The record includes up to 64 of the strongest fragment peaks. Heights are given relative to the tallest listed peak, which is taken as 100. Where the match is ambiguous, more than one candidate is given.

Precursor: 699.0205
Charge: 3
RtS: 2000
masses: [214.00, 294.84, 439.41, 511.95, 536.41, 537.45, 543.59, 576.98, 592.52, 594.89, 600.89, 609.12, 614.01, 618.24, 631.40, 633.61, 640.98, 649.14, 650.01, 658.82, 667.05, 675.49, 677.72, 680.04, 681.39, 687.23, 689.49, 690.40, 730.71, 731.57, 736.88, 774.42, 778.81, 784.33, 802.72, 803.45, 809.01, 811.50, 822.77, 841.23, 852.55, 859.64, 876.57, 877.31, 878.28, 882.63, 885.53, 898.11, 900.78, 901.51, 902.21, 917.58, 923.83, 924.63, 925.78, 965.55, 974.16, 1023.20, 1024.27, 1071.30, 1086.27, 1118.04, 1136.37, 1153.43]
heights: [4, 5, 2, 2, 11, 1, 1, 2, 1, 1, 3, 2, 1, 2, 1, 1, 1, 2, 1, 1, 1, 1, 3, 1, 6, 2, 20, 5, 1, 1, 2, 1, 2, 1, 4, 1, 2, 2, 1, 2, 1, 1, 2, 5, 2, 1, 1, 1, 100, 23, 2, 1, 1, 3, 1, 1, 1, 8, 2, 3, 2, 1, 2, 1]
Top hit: FM(+15.99)PVGPISYYEAGQTKYK (90%)
PTMs: oxidation on M2
Chemical formula: C98H143N21O28S
Theoretical neutral mass: 2094.0132 Da
Error: +12.6 ppm
Explained intensity: 39%
Cleavages seen: 3 of 17
Precursor neutral mass: 2094.040 Da
Assignments: 900.78 = y16 2+; 802.72 = y14 2+; 924.63 = y8; 925.78 = y8 iso1

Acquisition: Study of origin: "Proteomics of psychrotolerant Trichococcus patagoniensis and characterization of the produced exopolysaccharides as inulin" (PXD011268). organism=Trichococcus patagoniensis. Sample conditions: strain: DSM 18806T; material: cells; treatment: growth at 30 °C; extract: French press lysate, in-gel tryptic digest; fraction: gel slice c. The enzyme used for digestion was trypsin. Instrument = LTQ Orbitrap; fragmentation = CID. Fragment tolerance: 0.5 m/z.